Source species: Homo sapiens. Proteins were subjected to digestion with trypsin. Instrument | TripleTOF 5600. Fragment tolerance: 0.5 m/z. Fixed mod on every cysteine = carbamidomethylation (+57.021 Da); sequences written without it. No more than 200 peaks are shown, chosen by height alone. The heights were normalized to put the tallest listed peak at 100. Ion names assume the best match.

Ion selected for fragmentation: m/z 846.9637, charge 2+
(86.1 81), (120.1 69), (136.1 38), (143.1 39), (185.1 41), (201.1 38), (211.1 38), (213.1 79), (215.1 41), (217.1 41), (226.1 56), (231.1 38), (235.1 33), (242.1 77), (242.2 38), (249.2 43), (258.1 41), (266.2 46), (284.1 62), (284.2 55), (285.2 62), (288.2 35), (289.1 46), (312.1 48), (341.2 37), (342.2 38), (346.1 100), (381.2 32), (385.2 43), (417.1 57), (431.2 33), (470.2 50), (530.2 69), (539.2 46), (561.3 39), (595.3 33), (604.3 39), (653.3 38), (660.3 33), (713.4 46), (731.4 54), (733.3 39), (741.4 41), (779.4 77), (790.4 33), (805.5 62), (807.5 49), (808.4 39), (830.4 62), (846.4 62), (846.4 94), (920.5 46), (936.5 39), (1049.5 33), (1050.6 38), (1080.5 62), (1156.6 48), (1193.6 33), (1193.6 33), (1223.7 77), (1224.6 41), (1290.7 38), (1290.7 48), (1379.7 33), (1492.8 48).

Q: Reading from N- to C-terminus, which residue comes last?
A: Lysine, symbol K.

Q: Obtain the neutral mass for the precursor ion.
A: 1691.913 Da = 2 × (m/z − 1.00728).

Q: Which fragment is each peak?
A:
* 346.1 = y3 +KAK
* 660.3 = y6 +AEN
* 807.5 = y7 +F
* 936.5 = y8 +E
* 1049.5 = y9 +L
* 1223.7 = y11 +SS
* 242.1 = b2 +LK
* 470.2 = b4 +DI
* 539.2 = b5-H2O
* 120.1 = imm(F)
* 1224.6 = y11 M+1

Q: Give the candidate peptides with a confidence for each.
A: LKDISSLEFAENKAK
Estimated confidence: firm
Close rivals: -

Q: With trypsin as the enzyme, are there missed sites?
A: 2, namely after K2 and K13.